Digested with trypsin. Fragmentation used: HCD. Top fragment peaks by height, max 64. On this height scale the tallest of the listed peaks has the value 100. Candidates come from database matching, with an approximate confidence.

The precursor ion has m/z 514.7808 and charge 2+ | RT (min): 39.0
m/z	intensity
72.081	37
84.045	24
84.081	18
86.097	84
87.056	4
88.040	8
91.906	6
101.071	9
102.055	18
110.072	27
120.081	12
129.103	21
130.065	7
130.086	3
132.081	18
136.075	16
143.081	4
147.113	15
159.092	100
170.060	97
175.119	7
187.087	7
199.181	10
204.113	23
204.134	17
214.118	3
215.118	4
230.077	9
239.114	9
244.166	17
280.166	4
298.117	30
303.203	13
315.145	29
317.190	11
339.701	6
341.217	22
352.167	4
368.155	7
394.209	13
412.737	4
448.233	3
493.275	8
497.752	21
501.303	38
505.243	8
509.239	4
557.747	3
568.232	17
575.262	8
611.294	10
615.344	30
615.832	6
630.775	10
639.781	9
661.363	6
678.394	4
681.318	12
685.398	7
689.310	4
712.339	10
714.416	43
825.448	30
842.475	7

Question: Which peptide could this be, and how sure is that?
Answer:
  WQVNPTVGK, probability 0.99

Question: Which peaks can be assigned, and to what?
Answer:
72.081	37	imm V
84.045	24	imm Q-NH3
84.081	18	imm K-NH3
86.097	84	unassigned
87.056	4	imm N
88.040	8	unassigned
91.906	6	unassigned
101.071	9	imm Q
102.055	18	unassigned
110.072	27	unassigned
120.081	12	unassigned
129.103	21	y1-H2O
130.065	7	unassigned
130.086	3	y1-NH3
132.081	18	unassigned
136.075	16	unassigned
143.081	4	unassigned
147.113	15	y1
159.092	100	imm W
170.060	97	unassigned
175.119	7	unassigned
187.087	7	unassigned
199.181	10	unassigned
204.113	23	unassigned
204.134	17	y2
214.118	3	unassigned
215.118	4	unassigned
230.077	9	unassigned
239.114	9	unassigned
244.166	17	unassigned
280.166	4	unassigned
298.117	30	b2-NH3
303.203	13	y3
315.145	29	b2
317.190	11	unassigned
339.701	6	unassigned
341.217	22	unassigned
352.167	4	unassigned
368.155	7	unassigned
394.209	13	unassigned
412.737	4	y8-H2O(2+)
448.233	3	unassigned
493.275	8	unassigned
497.752	21	unassigned
501.303	38	y5
505.243	8	unassigned
509.239	4	unassigned
557.747	3	unassigned
568.232	17	unassigned
575.262	8	unassigned
611.294	10	unassigned
615.344	30	y6
615.832	6	unassigned
630.775	10	unassigned
639.781	9	unassigned
661.363	6	unassigned
678.394	4	unassigned
681.318	12	unassigned
685.398	7	unassigned
689.310	4	unassigned
712.339	10	unassigned
714.416	43	y7
825.448	30	y8-NH3
842.475	7	y8

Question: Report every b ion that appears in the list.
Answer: b2.

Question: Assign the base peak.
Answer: m/z 159.092 is due to imm W, that is, the immonium ion of tryptophan.